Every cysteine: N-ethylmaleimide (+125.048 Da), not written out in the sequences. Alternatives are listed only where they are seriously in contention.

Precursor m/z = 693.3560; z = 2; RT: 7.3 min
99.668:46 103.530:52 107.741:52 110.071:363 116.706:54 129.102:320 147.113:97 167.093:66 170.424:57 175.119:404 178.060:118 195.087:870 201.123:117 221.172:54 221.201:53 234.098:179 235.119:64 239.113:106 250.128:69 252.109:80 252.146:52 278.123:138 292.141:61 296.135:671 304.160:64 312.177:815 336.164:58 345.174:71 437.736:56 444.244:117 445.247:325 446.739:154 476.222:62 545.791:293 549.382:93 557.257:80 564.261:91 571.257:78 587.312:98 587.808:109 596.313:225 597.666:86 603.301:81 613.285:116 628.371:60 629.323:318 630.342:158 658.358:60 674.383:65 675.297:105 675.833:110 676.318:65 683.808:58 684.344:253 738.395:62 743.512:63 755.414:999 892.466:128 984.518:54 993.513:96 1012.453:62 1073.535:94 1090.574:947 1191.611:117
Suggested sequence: GHTPTHPGALNQR, 99%
Modified residues: none; Molecular formula: C58H92N22O18; Explained intensity: 60%; Cleavages seen: 7 of 12; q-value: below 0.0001; Species: Rattus norvegicus; Neutral mass: 1384.697 Da; Order taken from the database: G1-H2, G8-Q12
Fragment annotation: y7+ = 755.41; y10+ = 1090.57; b2+ = 195.09; b3+ = 296.14; y1+ = 175.12; imm(H) = 110.07; y10++ = 545.79; precursor-H2O++ = 684.34; y11++ = 596.31; y8++ = 446.74; b3-H2O+ = 278.12; y8+ = 892.47; y11+ = 1191.61; b6-H2O+ = 613.29; y11-NH3++ = 587.81; int. HT = 239.11; y11-H2O++ = 587.31; y9+ = 993.51; y10-NH3+ = 1073.54; a2+ = 167.09; int. HP = 235.12; y7-NH3+ = 738.40; b5-H2O+ = 476.22; int. HPG = 292.14; y6+ = 658.36; int. HTP = 336.16

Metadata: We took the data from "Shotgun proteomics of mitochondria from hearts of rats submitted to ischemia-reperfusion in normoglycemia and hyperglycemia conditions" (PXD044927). The sample was taken from Rattus norvegicus. Peptides were generated by digestion with trypsin. Instrument used: Q Exactive HF.